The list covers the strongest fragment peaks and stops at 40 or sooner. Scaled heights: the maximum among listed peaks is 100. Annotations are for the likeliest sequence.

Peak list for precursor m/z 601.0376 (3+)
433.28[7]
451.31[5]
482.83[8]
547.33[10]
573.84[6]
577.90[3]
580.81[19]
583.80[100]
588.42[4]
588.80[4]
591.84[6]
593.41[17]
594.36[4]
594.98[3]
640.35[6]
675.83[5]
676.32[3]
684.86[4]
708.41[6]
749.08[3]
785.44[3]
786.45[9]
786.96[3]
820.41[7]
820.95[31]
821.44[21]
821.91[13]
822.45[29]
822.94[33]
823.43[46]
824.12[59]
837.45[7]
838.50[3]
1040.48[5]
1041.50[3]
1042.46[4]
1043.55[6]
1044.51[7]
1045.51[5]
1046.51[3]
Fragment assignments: y1 451.31, y3 593.41, y4 708.41, y5 837.45, y7++ 684.86, b3++ 482.83, b4++ 547.33, b6++ 640.35, y5-NH3 820.41, y3 M+1 594.36, y5 M+1 838.50
Call: (tmtpro)-QK(tmtpro)VEDAAK(tmtpro) 0.90
Mods: a TMTpro tag on the N-terminus, a TMTpro tag on K2 and a TMTpro tag on K8
Chemical formula: C61[13C]21H140N14[15N]6O23
Calculated monoisotopic mass: 1800.0927 Da
Error: -1.0 ppm
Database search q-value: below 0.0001
Source protein: Glycerol-3-phosphate ABC transporter, ATP-binding protein UgpC (KY5_3725, A0A291QBA0)
Residues: 114-121
Measured neutral mass: 1800.091 Da
Stretches of unproven order: K2-V3

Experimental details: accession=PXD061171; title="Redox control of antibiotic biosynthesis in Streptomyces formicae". Sample: Streptomyces formicae. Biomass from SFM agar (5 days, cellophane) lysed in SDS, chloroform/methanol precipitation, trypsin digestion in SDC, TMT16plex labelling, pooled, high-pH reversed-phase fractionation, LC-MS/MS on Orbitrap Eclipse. The digest was prepared with trypsin. Mass spectrometer: Orbitrap Eclipse. Fragmentation method: CID. MS2 resolution: low (0.5 m/z tolerance).